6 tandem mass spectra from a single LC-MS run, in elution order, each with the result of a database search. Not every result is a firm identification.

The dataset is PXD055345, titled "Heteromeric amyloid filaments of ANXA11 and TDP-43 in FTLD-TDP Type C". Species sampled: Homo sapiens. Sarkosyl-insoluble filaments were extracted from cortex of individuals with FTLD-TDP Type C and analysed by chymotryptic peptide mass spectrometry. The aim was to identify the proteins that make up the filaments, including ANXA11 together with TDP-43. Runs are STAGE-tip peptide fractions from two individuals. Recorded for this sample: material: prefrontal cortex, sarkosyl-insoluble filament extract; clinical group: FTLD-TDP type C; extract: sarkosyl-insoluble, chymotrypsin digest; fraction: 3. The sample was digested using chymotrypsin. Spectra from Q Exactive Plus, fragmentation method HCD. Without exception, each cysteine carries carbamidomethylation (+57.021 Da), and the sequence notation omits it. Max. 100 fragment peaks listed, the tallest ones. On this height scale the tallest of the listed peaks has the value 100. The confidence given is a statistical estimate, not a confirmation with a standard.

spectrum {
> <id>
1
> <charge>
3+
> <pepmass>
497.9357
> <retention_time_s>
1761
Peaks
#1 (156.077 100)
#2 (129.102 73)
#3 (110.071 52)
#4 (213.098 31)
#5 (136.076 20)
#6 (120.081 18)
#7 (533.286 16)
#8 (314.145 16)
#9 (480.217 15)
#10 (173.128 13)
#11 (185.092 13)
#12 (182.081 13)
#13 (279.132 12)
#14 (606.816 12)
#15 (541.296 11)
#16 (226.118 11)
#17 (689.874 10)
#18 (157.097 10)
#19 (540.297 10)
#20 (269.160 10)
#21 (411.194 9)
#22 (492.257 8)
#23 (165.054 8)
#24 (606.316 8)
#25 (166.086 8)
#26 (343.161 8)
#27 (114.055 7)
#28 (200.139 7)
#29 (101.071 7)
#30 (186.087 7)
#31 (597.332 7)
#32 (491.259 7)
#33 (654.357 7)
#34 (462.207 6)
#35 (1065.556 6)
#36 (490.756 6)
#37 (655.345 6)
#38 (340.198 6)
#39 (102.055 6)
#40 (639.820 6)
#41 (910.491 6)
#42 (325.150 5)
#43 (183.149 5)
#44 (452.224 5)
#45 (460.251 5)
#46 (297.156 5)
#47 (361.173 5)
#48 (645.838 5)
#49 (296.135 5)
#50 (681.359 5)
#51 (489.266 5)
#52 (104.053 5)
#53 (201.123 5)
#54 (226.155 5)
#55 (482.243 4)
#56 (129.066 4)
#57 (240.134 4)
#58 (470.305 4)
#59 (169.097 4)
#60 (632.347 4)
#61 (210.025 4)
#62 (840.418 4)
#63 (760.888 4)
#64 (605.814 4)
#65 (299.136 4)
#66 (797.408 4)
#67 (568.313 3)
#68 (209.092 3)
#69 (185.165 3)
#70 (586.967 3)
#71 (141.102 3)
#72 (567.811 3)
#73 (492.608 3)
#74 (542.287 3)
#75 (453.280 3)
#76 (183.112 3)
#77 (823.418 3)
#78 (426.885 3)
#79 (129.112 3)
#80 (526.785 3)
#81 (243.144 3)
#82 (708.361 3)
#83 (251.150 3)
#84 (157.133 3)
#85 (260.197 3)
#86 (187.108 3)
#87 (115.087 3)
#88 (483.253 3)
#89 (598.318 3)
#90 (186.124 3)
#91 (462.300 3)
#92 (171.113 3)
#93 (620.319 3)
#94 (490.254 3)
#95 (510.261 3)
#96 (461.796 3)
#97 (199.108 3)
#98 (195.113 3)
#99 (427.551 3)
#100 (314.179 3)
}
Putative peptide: ANQIPTVNNLHVTA
Est. probability: 55%
Precursor neutral mass: 1490.785 Da
Fragment assignments: 654.357 [y(6)], 533.286 [y(10) 2+], 186.087 [b(2)], 314.145 [b(3)], 1065.556 [b(10)], 296.135 [b(3)-H2O], 492.257 [precursor-NH3 3+], 101.071 [immonium Q], 110.071 [immonium H]

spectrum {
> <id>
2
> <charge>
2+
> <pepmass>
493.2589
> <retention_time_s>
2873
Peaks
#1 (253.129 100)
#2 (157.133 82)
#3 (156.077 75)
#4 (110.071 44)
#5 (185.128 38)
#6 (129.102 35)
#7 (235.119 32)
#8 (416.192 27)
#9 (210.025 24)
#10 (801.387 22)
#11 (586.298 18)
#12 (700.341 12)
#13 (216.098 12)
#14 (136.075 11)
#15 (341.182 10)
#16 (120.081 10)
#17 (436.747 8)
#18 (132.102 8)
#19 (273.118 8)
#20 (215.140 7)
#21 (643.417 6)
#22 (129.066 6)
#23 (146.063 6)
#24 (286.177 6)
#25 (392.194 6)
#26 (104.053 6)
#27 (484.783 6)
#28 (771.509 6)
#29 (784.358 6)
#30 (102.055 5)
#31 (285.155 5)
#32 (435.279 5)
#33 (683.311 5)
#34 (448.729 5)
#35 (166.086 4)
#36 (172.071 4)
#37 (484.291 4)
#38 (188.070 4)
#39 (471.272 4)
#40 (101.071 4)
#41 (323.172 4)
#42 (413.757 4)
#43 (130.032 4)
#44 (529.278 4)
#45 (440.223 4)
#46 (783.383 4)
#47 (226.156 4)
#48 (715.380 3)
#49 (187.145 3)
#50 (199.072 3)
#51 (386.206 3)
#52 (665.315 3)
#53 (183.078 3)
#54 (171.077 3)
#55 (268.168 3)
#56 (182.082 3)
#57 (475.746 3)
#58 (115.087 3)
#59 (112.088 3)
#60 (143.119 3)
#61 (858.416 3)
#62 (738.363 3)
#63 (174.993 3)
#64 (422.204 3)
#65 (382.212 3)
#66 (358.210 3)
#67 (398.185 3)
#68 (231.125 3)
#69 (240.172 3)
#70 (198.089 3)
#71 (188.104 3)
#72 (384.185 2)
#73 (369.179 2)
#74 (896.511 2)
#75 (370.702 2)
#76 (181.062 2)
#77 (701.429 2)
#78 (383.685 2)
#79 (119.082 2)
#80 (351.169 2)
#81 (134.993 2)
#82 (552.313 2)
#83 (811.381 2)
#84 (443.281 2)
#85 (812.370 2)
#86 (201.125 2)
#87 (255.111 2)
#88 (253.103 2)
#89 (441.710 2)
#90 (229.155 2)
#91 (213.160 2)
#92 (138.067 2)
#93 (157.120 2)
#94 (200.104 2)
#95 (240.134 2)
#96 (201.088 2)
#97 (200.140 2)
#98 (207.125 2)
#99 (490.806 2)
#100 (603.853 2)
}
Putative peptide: ALTNGIYPH
Est. probability: 99%
Precursor neutral mass: 984.503 Da
Order not fixed by the main ion series: A1-L2
Fragment assignments: 156.077 [y(1)], 253.129 [y(2)], 416.192 [y(3)], 529.278 [y(4)], 586.298 [y(5)], 700.341 [y(6)], 801.387 [y(7)], 185.128 [b(2)], 286.177 [b(3)], 138.067 [y(1)-H2O], 235.119 [y(2)-H2O], 398.185 [y(3)-H2O], 683.311 [y(6)-NH3], 783.383 [y(7)-H2O], 784.358 [y(7)-NH3], 392.194 [y(7)-H2O 2+], 268.168 [b(3)-H2O], 382.212 [b(4)-H2O], 552.313 [b(6)-H2O], 715.380 [b(7)-H2O], 157.133 [a(2)], 172.071 [int. NG], 187.145 [int. LT-CO], 188.104 [int. TN-CO], 198.089 [int. TN-H2O], 215.140 [int. LT], 216.098 [int. TN], 255.111 [int. TNG-H2O], 273.118 [int. TNG], 285.155 [int. NGI], 386.206 [int. LTNG], 110.071 [immonium H], 136.075 [immonium Y]

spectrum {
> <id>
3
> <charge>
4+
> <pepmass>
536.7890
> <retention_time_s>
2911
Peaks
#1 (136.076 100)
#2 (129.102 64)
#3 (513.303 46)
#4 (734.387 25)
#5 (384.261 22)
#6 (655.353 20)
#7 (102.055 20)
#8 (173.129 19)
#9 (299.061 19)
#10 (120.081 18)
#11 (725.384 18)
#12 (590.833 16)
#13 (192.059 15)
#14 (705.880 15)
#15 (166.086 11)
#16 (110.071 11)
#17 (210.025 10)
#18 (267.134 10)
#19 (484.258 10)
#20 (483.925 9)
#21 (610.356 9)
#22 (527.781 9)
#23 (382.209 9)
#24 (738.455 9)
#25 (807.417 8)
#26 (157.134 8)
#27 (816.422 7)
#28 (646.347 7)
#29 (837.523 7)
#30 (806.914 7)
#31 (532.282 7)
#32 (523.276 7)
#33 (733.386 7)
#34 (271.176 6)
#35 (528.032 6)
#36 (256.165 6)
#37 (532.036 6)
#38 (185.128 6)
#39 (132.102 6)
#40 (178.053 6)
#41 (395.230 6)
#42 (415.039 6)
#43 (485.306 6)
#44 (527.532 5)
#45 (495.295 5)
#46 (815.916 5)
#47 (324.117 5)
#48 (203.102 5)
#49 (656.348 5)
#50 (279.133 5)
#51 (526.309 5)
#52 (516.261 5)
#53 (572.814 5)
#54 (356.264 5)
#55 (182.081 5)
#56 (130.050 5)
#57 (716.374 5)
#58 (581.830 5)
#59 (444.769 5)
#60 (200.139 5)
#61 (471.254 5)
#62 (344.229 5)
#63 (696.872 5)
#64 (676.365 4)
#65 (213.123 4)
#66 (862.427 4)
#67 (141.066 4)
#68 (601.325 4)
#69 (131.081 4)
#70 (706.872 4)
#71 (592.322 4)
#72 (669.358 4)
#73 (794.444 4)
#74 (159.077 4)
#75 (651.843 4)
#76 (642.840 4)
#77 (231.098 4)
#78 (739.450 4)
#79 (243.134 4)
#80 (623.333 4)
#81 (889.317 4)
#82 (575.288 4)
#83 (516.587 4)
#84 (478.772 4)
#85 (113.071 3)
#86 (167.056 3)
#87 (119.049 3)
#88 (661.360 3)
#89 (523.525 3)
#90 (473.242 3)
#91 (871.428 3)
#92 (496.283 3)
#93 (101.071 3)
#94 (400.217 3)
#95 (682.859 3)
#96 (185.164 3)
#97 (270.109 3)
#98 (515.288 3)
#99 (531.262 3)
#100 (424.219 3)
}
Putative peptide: KAAIEYGTEEDVVKSKKTF with an M+1 precursor
Est. probability: 99%
Precursor neutral mass: 2143.127 Da (M+1 peak)
Order not fixed by the main ion series: K1-A2, D11-V12, S15-K16
Fragment assignments: 166.086 [y(1)], 267.134 [y(2)], 395.230 [y(3)], 610.356 [y(5)], 738.455 [y(6)], 837.523 [y(7)], 526.309 [y(9) 2+], 590.833 [y(10) 2+], 655.353 [y(11) 2+], 705.880 [y(12) 2+], 734.387 [y(13) 2+], 815.916 [y(14) 2+], 200.139 [b(2)], 271.176 [b(3)], 384.261 [b(4)], 513.303 [b(5)], 676.365 [b(6)], 733.386 [b(7)], 581.830 [y(10)-H2O 2+], 646.347 [y(11)-H2O 2+], 696.872 [y(12)-H2O 2+], 725.384 [y(13)-H2O 2+], 806.914 [y(14)-H2O 2+], 871.428 [y(15)-H2O 2+], 495.295 [b(5)-H2O], 816.422 [b(8)-H2O], 473.242 [b(9)-H2O 2+], 356.264 [a(4)], 485.306 [a(5)], 532.036 [precursor-H2O 4+], 532.282 [precursor-NH3 4+], 131.081 [int. GT-CO], 141.066 [int. GT-H2O], 157.134 [int. AI-CO], 159.077 [int. GT], 185.128 [int. AI], 203.102 [int. TE-CO], 231.098 [int. TE], 243.134 [int. IE], 256.165 [int. AAI], 344.229 [int. KSK], 102.055 [immonium E], 120.081 [immonium F], 136.076 [immonium Y], 807.417 [y(14)-H2O 2+ M+1]

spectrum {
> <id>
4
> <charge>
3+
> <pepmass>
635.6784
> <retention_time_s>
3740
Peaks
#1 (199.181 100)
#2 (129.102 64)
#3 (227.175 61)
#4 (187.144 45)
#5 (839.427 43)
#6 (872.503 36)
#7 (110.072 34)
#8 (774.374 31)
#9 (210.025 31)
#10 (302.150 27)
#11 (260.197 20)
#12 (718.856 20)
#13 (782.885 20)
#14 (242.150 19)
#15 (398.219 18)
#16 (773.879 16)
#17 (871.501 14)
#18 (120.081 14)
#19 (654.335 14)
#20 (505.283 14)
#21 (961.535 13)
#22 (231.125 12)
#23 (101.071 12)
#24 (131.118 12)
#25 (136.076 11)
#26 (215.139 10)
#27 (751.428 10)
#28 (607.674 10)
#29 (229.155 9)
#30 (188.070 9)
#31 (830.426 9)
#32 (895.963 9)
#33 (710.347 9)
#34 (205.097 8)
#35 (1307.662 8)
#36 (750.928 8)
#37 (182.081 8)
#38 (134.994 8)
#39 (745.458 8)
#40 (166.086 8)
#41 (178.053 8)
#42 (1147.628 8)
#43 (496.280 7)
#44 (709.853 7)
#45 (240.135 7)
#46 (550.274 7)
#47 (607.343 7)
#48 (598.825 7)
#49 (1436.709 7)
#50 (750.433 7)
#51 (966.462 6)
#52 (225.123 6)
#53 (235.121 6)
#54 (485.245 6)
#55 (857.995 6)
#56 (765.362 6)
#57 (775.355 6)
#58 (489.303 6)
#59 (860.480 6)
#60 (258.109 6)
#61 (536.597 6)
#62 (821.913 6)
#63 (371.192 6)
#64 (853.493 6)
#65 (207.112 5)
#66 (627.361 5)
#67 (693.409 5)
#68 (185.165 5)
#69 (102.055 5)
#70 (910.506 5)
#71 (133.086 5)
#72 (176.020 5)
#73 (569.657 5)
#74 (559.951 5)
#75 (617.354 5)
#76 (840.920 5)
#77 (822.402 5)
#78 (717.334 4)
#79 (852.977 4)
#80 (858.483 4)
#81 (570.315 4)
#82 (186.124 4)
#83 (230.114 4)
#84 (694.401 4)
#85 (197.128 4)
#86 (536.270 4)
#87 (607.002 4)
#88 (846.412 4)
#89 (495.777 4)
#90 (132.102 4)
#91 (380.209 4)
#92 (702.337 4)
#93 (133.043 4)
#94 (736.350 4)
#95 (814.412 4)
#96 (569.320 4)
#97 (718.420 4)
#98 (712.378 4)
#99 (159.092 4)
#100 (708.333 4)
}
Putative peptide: LLLQECSVTDKQTQKL with an M+1 precursor
Est. probability: 99%
Precursor neutral mass: 1904.013 Da (M+1 peak)
Order not fixed by the main ion series: S7-V8, K11-Q12, T13-Q14
Fragment assignments: 132.102 [y(1)], 260.197 [y(2)], 489.303 [y(4)], 745.458 [y(6)], 860.480 [y(7)], 961.535 [y(8)], 1147.628 [y(10)], 1307.662 [y(11)], 654.335 [y(11) 2+], 1436.709 [y(12)], 718.856 [y(12) 2+], 782.885 [y(13) 2+], 839.427 [y(14) 2+], 559.951 [y(14) 3+], 895.963 [y(15) 2+], 227.175 [b(2)], 709.853 [y(12)-H2O 2+], 710.347 [y(12)-NH3 2+], 773.879 [y(13)-H2O 2+], 774.374 [y(13)-NH3 2+], 830.426 [y(14)-H2O 2+], 199.181 [a(2)], 371.192 [int. LQE], 101.071 [immonium Q], 102.055 [immonium E], 133.043 [immonium C(cam)]

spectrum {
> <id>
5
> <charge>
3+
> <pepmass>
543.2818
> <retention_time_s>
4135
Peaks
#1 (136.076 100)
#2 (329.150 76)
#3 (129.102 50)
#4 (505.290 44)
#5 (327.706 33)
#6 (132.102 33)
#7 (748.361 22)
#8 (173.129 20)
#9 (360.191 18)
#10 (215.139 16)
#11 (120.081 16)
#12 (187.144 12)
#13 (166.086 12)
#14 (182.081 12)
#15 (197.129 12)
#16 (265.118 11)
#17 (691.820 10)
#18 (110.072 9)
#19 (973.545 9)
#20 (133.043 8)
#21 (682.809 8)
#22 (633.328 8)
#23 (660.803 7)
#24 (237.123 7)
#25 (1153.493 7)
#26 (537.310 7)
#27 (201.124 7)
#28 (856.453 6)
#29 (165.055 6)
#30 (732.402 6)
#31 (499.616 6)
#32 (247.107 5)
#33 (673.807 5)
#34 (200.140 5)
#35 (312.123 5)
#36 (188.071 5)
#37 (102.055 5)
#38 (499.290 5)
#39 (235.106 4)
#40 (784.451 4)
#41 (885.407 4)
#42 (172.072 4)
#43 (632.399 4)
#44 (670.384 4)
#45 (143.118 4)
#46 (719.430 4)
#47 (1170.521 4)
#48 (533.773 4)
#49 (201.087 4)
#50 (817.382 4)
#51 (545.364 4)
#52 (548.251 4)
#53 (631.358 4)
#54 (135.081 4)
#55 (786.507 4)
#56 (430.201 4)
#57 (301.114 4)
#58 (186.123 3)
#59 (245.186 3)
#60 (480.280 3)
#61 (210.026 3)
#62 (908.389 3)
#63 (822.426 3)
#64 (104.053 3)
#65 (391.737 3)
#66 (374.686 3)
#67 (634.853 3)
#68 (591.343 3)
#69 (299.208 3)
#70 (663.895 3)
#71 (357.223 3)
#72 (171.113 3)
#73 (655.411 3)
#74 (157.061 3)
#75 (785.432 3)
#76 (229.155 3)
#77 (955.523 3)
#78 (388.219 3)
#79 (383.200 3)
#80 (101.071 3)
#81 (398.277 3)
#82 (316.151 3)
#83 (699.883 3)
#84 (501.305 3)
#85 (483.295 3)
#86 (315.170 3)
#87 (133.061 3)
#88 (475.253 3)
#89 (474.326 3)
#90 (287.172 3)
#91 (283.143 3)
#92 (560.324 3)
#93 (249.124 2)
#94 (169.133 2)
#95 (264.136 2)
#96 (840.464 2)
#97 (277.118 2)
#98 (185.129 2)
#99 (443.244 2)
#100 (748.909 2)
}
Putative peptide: SIRFEDCSSAKTIL with an M+1 precursor
Est. probability: 90%
Precursor neutral mass: 1626.824 Da (M+1 peak)
Order not fixed by the main ion series: S1-I2, F4-E5, K11-T12
Fragment assignments: 132.102 [y(1)], 245.186 [y(2)], 474.326 [y(4)], 545.364 [y(5)], 632.399 [y(6)], 719.430 [y(7)], 201.124 [b(2)], 357.223 [b(3)], 633.328 [b(5)], 748.361 [b(6)], 374.686 [b(6) 2+], 908.389 [b(7)], 1153.493 [b(10)], 691.820 [b(12) 2+], 229.155 [y(4)-NH3 2+], 682.809 [b(12)-H2O 2+], 173.129 [a(2)], 102.055 [immonium E], 120.081 [immonium F], 133.043 [immonium C(cam)]

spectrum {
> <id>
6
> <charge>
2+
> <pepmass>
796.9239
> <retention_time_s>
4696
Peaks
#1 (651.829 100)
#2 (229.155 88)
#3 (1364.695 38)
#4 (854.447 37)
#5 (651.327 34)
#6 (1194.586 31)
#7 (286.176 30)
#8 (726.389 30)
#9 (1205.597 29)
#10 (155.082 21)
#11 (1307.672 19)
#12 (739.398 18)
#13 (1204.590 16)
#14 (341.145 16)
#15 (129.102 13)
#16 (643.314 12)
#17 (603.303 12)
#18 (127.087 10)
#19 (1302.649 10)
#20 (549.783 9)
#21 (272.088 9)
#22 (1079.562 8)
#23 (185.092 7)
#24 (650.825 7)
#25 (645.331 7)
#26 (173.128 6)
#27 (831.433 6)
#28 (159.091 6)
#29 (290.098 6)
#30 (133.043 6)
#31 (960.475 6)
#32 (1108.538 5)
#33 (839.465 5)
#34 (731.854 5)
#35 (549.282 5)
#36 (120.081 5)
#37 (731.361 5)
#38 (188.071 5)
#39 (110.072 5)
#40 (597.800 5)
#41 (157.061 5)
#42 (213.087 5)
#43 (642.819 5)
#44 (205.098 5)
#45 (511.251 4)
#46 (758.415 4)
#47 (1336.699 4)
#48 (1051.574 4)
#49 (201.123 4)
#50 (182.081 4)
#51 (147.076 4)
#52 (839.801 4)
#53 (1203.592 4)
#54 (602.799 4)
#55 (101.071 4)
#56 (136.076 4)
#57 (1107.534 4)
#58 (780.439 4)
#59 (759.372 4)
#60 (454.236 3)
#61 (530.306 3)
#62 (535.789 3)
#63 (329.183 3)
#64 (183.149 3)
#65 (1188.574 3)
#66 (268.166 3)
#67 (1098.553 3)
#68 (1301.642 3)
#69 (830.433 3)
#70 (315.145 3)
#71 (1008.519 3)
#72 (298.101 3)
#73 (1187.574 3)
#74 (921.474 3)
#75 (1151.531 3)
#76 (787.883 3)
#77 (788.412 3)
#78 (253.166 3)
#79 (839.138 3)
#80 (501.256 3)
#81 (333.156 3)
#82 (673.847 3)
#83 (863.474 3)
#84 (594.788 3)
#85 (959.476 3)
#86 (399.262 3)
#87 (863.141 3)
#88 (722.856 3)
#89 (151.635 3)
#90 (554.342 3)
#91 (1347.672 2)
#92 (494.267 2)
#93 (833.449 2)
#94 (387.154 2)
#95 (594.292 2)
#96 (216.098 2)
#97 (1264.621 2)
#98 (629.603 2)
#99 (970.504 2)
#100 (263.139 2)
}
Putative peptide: LRVNAGDQPGADLGPL
Est. probability: 99%
Precursor neutral mass: 1591.833 Da
Order not fixed by the main ion series: L1-A5, G6-D7, P9-G10, P15-L16
Fragment assignments: 229.155 [y(2)], 286.176 [y(3)], 399.262 [y(4)], 739.398 [y(8)], 554.342 [b(5)], 726.389 [b(7)], 854.447 [b(8)], 1008.519 [b(10)], 1079.562 [b(11)], 1194.586 [b(12)], 597.800 [b(12) 2+], 1307.672 [b(13)], 1364.695 [b(14)], 268.166 [y(3)-H2O], 253.166 [b(2)-NH3], 645.331 [b(13)-H2O 2+], 1347.672 [b(14)-NH3], 673.847 [b(14)-H2O 2+], 722.856 [b(15)-NH3 2+], 1336.699 [a(14)], 788.412 [precursor-NH3 2+], 341.145 [int. DQP], 511.251 [int. PGADLG], 101.071 [immonium Q]